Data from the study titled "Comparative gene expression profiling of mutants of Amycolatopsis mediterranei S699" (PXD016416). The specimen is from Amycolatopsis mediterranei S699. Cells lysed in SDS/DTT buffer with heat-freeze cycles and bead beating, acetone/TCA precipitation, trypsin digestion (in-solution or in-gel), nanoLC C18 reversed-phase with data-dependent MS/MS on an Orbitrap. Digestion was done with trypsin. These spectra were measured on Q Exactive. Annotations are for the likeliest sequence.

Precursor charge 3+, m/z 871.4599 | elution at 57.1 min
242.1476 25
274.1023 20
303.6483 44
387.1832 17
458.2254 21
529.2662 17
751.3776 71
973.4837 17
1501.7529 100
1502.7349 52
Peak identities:
- 973.4837: y_9+
- 1501.7529: y_15+
- 751.3776: y_15++
- 274.1023: b_2+ +[Carbamidomethyl]-SE
- 387.1832: b_3+ +L
- 458.2254: b_4+ +A
- 529.2662: b_5+ +A
- 242.1476: int LGA
Assignment: [Carbamidomethyl]-SELAAELGALVPGGAFVSDGFGVVHR
Confidence in the match: long shot
Also possible: SE[Carbamidomethyl]LAAELGALVPGGAFVSDGFGVVHR (long shot)
The site of the modification is ambiguous.
Measured neutral mass: 2611.358 Da